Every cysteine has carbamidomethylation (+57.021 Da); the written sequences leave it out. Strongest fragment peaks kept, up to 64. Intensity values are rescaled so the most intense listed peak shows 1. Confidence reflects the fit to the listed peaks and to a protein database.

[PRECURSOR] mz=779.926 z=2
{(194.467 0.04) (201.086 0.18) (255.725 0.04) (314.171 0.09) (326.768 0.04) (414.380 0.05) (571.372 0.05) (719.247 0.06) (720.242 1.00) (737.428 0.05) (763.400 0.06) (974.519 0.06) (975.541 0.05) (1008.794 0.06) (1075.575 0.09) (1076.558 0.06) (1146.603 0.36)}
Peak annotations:
201.086 b2
314.171 b3
974.519 y9
1075.575 y10
1146.603 y11
Candidate: EALVATSSTQAQKPK
Confidence in the match: fairly confident, 90%
Competing matches: none
PTMs: none
Chemical formula: C66H115N19O24
Cleavages seen: 5 of 14
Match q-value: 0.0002
Species: Trichoplusia ni
Precursor neutral mass: 1557.837 Da

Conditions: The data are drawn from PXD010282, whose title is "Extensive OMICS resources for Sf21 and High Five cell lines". Organisms in this study: Spodoptera frugiperda and Trichoplusia ni. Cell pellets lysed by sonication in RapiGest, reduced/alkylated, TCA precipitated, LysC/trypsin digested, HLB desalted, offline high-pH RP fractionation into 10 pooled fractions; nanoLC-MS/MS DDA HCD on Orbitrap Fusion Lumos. The peptides come from proteins digested with trypsin. Peaks come from MaxQuant's processed lists, in which most multiply charged fragments are given as 1+.